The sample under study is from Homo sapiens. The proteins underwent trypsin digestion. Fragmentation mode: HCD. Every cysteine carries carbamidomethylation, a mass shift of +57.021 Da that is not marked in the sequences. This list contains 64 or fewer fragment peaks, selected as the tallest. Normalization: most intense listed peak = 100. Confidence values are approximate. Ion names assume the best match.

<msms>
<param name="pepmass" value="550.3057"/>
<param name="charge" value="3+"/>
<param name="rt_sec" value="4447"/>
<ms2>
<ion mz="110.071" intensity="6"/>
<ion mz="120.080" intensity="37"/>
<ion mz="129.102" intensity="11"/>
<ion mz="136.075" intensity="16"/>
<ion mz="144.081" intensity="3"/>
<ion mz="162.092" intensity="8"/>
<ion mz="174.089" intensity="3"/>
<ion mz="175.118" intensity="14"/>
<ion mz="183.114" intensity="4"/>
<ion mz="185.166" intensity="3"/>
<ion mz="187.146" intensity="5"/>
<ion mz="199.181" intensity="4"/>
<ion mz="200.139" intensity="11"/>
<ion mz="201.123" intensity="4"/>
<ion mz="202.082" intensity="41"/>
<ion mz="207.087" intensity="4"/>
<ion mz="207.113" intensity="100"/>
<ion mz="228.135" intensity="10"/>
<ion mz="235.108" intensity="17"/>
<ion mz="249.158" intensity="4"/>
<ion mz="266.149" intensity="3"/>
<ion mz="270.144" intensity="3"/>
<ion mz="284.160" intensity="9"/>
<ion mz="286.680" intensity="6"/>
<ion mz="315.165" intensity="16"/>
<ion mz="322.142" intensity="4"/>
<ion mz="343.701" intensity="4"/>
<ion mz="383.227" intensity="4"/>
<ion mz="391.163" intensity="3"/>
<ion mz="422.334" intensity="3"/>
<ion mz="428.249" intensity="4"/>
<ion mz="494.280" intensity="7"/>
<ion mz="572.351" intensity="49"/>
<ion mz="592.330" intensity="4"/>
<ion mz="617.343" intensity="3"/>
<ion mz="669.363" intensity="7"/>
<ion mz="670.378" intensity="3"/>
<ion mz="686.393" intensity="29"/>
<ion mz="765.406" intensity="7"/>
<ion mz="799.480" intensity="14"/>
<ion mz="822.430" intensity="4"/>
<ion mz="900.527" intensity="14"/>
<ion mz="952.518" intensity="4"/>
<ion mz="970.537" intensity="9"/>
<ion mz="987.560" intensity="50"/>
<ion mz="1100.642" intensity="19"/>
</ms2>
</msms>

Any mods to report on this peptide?
None to report.

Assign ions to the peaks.
175.118: y1 +R, 572.351: y5, 286.680: y5++, 686.393: y6 +N, 343.701: y6++, 799.480: y7 +L, 900.527: y8 +T, 987.560: y9 +S, 494.280: y9++, 1100.642: y10 +I, 235.108: b2 +SF, 322.142: b3 +S, 669.363: y6-NH3, 970.537: y9-NH3, 207.113: a2, 174.089: internal-SN-CO, 183.114: internal-IS-H2O, 200.139: internal-AK, 201.123: internal-IS, 202.082: internal-SN, 228.135: internal-NI, 270.144: internal-PTA, 315.165: internal-SNI, 428.249: internal-SNII, 120.080: imm F

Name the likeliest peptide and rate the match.
#1 SFSNIISTLNPTAKR, near certain

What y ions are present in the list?
y1, y5, y6, y7, y8, y9 and y10.